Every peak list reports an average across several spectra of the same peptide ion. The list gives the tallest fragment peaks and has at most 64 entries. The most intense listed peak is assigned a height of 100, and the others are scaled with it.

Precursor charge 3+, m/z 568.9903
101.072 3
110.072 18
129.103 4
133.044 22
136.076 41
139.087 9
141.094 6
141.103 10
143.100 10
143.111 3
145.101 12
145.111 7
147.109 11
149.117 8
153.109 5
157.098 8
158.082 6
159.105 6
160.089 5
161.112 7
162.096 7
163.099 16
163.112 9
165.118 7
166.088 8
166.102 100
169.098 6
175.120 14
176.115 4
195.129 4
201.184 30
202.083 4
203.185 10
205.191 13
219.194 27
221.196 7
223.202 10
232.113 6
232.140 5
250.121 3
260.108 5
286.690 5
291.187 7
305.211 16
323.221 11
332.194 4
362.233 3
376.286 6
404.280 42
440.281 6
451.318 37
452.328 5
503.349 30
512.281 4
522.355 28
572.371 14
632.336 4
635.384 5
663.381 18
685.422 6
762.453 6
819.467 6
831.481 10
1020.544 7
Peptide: (+304.21)-VVC(+57.02)VGSNYAK(+304.21)
Conf.: very strong
Not ruled out: none
Mods: an iTRAQ 8-plex tag on the N-terminus, carbamidomethylation on C3 and an iTRAQ 8-plex tag on K10
Molecular formula: C61[13C]14H125N19[15N]2O21S
Intensity explained: 35%
Residues whose order the peaks leave open: S6-N7
Annotated peaks:
* 451.318 = y1+
* 522.355 = y2+
* 685.422 = y3+
* 404.280 = b1+
* 503.349 = b2+
* 663.381 = b3+
* 762.453 = b4+
* 819.467 = b5+
* 1020.544 = b7+
* 376.286 = a1+
* 635.384 = a3+
* 133.044 = imm. C(cam)
* 136.076 = imm. Y
* 305.211 = whole tag
* 452.328 = y1+ 13C

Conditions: The sample originates from Escherichia coli. MS/MS fragmentation: HCD.